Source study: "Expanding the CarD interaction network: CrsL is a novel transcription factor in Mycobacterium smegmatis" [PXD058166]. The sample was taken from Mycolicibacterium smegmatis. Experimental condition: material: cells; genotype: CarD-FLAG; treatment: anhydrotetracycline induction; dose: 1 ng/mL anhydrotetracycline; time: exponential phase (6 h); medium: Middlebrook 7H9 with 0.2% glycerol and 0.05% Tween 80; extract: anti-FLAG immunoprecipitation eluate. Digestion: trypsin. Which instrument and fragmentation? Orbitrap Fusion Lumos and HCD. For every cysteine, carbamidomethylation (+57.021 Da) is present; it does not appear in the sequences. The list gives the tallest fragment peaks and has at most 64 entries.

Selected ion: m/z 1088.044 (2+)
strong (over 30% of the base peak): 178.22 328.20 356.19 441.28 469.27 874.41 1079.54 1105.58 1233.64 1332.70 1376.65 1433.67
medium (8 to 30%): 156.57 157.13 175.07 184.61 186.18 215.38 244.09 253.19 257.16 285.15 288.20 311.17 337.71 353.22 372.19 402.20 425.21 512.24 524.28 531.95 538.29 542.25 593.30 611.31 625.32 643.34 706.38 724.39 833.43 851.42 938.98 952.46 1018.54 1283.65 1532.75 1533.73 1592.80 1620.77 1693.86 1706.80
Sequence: AIGGGLSSVGGGSSTIKYTTTSSS
Conf.: good
Modified residues: none | Formula: C90H151N25O37 | Intensity explained: 47% | Bonds covered: 8 of 23 | Protein match: Keratin, type II cytoskeletal 6A (KRT6A, P02538) | Taxon: Homo sapiens | Precursor neutral mass: 2174.073 Da | Termini: one end was not made by the enzyme | Residues the ladder does not order: A1-G5, G11-I16, K17-Y18, T20-S24
Peaks accounted for:
ion	m/z
y8	874.41
y14	1376.65
y15	1433.67
y16	1532.75
y18	1706.80
b5	356.19
b6	469.27
b8	643.34
b18	1592.80
b19	1693.86
y2-H2O	175.07
b7-H2O	538.29
b8-H2O	625.32
b9-H2O	724.39
b16-H2O	1283.65
b17-H2O^2	706.38
a2	157.13
a5	328.20
a6	441.28
internal-IGGG	285.15